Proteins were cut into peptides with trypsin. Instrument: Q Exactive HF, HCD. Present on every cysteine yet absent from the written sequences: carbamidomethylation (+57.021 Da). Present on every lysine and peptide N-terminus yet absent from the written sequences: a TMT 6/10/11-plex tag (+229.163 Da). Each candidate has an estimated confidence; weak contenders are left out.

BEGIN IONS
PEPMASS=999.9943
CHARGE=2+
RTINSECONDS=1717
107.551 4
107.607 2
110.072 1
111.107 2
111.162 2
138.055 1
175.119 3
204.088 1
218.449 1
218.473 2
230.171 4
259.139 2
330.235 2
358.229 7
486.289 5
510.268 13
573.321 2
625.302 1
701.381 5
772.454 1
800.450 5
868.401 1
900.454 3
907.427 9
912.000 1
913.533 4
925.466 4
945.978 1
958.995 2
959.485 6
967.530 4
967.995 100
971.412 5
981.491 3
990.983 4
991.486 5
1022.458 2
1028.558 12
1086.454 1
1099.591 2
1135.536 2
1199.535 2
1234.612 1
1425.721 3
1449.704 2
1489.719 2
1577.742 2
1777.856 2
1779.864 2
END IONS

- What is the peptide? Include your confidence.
  QQSQVLDAM(ox)QDSFTR (confident, 99%)

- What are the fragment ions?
  967.995 → parent-CH4SO++
510.268 → y4+
1028.558 → b7+
907.427 → y8-CH4SO+
358.229 → b1+
800.450 → b5+
991.486 → parent-NH3++
701.381 → b4+
486.289 → b2+
230.171 → cleaved tag
913.533 → b6+
990.983 → parent-H2O++
175.119 → y1+
1425.721 → b11-CH4SO+
573.321 → b3+
1449.704 → y13-CH4SO+
1099.591 → b8+
1135.536 → y10-CH4SO+
259.139 → y2-NH3+
330.235 → a1+
1489.719 → b11+
1199.535 → y10+
1022.458 → y9-CH4SO+
1234.612 → y11-CH4SO+
1086.454 → y9+
625.302 → y5+
772.454 → a5+

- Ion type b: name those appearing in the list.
  b1, b2, b3, b4, b5, b6, b7, b8 and b11.

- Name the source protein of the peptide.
  Clusterin (Clu, P05371), residues 167 to 181.

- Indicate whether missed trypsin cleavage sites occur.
  None.

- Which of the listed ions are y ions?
  y1, y4, y5, y9 and y10.